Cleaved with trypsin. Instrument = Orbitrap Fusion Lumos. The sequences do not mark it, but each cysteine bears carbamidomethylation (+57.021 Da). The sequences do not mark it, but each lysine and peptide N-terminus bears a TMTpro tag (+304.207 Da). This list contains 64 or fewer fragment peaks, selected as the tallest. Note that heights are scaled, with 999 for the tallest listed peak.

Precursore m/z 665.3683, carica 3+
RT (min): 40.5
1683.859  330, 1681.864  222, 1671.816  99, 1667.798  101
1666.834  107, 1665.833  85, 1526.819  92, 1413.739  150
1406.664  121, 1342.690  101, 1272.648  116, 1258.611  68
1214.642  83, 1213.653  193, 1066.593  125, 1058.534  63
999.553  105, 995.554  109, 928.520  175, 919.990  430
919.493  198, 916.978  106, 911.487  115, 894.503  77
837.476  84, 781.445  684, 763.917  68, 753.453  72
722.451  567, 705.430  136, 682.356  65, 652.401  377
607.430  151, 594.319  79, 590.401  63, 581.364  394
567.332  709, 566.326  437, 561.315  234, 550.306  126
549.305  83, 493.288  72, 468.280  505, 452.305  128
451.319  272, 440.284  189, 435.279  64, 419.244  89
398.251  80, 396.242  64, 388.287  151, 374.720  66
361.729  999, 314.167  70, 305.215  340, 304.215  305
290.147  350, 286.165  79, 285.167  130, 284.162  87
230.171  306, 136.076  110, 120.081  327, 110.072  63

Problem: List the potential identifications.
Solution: YIMQAMDVMRK, probability 95%

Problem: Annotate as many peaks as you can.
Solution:
Imm-Y: 136.076
y2^2: 304.215
whole tag: 305.215
a1: 440.284
y1: 451.319
b1: 468.280
b2: 581.364
y2-17: 590.401
y2: 607.430
y10^2: 763.917
y9: 1413.739
y10: 1526.819

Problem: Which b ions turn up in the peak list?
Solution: b1 and b2.